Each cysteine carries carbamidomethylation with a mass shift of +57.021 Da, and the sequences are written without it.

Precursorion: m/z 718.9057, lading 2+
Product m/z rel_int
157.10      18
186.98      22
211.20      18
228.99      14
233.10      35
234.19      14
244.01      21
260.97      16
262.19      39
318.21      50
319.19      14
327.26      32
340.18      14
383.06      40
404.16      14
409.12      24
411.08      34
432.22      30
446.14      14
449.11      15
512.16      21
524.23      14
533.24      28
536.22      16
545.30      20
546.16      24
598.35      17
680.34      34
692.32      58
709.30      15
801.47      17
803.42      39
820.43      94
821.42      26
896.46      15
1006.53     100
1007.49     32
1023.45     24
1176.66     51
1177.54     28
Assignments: y(2) (262.19) | y(4) (432.22) | y(5) (545.30) | y(6) (692.32) | y(7) (820.43) | y(7)^2 (411.08) | y(8) (1006.53) | y(10) (1176.66) | b(3) (318.21) | y(1)-H2O (157.10) | y(7)-NH3 (803.42) | a(2) (233.10) | y(7) iso1 (821.42) | y(8) iso1 (1007.49) | y(10) iso1 (1177.54)
Proposed peptide: LFGLWQFIAVSR (confidence 0.99)
Modifications: none | Molecular formula: C71H105N17O15 | Calculated monoisotopic mass: 1435.7976 Da | Mass error: -0.5 ppm | Taxon: Trichodesmium erythraeum | Observed mass: 1435.797 Da

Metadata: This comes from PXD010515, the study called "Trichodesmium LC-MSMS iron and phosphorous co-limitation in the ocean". The specimen is from Trichodesmium erythraeum IMS101. Digestion of the proteins employed trypsin. The instrument was Orbitrap Fusion. Fragment m/z values are accurate only to about 0.5.